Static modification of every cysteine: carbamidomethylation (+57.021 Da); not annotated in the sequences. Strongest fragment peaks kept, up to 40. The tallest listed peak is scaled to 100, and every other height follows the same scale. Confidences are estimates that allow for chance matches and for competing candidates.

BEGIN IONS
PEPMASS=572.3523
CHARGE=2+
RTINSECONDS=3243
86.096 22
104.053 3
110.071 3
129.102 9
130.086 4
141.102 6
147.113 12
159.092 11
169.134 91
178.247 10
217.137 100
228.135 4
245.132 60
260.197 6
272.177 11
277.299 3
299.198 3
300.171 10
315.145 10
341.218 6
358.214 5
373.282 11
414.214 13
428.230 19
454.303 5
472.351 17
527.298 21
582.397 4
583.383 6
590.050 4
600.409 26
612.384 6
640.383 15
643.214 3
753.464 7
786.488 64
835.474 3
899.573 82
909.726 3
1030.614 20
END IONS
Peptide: LMLWQVLLK (prob. 99%)
PTMs: none; Chemical formula: C56H94N12O11S; Share of listed intensity explained: 77%; Bond coverage: 8 of 8; Observed mass: 1142.690 Da; Stretches of unproven order: none
Ion assignments:
m/z 86.096: imm. L/I
m/z 104.053: imm. M
m/z 129.102: y1-H2O+
m/z 130.086: y1-NH3+
m/z 147.113: y1+
m/z 159.092: imm. W
m/z 217.137: a2+
m/z 228.135: int QV
m/z 245.132: b2+
m/z 260.197: y2+
m/z 272.177: int LW-CO
m/z 300.171: int LW
m/z 315.145: int WQ
m/z 341.218: int QVL
m/z 358.214: b3+
m/z 373.282: y3+
m/z 414.214: int WQV
m/z 428.230: int LWQ
m/z 454.303: int QVLL
m/z 472.351: y4+
m/z 527.298: int LWQV
m/z 583.383: y5-NH3+
m/z 600.409: y5+
m/z 786.488: y6+
m/z 899.573: y7+
m/z 1030.614: y8+

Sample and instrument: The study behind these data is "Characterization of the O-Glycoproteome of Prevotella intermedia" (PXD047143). Source organism: Prevotella intermedia ATCC 25611 = DSM 20706. The sample: strain: ATCC 25611. Cleavage enzyme: trypsin. Tandem mass spectra were obtained on Orbitrap Fusion Lumos.